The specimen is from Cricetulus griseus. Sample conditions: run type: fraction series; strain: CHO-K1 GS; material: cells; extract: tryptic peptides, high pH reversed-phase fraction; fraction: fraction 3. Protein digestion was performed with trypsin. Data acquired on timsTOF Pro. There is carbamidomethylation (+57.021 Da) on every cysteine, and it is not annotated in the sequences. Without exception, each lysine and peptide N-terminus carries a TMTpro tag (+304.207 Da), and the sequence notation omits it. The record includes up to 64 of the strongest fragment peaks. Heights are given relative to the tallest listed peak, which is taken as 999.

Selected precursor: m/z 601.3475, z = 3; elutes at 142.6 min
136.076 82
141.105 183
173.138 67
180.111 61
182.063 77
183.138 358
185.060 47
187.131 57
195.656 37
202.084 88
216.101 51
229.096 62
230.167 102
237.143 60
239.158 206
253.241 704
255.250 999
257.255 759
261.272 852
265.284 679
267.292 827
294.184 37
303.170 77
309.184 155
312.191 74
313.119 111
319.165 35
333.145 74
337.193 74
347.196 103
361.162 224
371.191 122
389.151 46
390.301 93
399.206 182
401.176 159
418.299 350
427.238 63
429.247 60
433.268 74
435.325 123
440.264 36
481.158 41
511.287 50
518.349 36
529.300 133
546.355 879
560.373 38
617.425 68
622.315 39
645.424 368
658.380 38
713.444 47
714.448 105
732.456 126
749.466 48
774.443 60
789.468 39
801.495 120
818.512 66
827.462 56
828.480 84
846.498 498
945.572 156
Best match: LQVSNVLSQPLTQA (prob. 99%)
Mods: only the fixed ones; Elemental formula: C73[13C]7H137N19[15N]2O25; Calculated monoisotopic mass: 1801.0270 Da; Explained intensity: 26%; Cleavages seen: 8 of 13; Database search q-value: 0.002; Source protein: Dolichyl-diphosphooligosaccharide--protein glycosyltransferase subunit 2 (Rpn2, A0A9J7G620); Location: 290-303; Termini: one end was not made by the enzyme; Order not shown by the fragments: L7-Q9, P10-L11, T12-A14
What each peak is: int. PLT 312.191, y3 319.165, a1 390.301, b1 418.299, y5-H2O 511.287, y5 529.300, b2 546.355, a3 617.425, b3 645.424, b4-H2O 714.448, b4 732.456, b5-H2O 828.480, b5 846.498, b6 945.572